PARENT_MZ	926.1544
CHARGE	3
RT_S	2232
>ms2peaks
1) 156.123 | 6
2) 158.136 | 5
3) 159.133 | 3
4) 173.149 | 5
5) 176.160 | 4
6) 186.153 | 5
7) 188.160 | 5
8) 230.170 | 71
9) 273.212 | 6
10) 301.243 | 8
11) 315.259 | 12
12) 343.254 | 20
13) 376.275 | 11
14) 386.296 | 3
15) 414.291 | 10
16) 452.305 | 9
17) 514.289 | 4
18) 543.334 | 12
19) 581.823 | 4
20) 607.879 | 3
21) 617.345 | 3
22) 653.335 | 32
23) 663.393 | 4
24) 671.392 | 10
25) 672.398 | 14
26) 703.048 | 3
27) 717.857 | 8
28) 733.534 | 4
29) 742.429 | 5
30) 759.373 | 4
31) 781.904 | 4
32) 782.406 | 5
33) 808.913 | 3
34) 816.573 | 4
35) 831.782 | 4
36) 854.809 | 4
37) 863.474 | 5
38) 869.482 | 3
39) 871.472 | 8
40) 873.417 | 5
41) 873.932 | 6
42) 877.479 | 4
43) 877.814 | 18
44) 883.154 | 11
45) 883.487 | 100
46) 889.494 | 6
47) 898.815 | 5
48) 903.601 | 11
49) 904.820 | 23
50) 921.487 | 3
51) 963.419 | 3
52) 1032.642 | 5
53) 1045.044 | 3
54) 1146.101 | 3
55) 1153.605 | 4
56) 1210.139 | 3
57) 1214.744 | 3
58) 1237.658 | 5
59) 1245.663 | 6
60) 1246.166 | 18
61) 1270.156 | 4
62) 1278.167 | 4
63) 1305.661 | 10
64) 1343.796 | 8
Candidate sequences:
- (tmt)-LAEQAERYDEM(ox)VESM(ox)K(tmt)K(tmt) - almost certain, 99%
PTMs: a TMT 6/10/11-plex tag on the N-terminus, oxidation on M11, oxidation on M15, a TMT 6/10/11-plex tag on K16 and a TMT 6/10/11-plex tag on K17; Calculated monoisotopic mass: 2775.4392 Da; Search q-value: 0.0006; Protein: 14-3-3 protein epsilon (Ywhae, P62259); Taxon: Mus musculus; Stretches of unproven order: Y8-D9, M11-M15
Ion assignments: 230.17 -> intact tag | 315.26 -> a1 | 343.25 -> b1 | 376.28 -> y1 | 386.30 -> a2 | 414.29 -> b2 | 514.29 -> b7^2 | 543.33 -> b3 | 653.34 -> b9^2 | 671.39 -> b4 | 717.86 -> b10^2 | 733.53 -> y2 | 742.43 -> b5 | 816.57 -> y3-64 | 871.47 -> b6 | 903.60 -> y4-64 | 904.82 -> p-64^3 | 1032.64 -> y5-64 | 1305.66 -> b9

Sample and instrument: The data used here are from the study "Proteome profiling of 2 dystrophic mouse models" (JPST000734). Taxonomy: Mus musculus. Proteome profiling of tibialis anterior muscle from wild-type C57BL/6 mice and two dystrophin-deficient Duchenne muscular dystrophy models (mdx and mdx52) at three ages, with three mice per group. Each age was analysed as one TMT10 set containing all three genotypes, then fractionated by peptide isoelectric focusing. Conditions of this sample: strain: C57BL/6 background; material: tibialis anterior muscle; health: mixed: healthy and Duchenne muscular dystrophy models; multiplexed genotypes: wild type, mdx, mdx52 (3 mice each); fraction: IEF fraction 58. enzyme=trypsin. These are HCD spectra acquired on Q Exactive.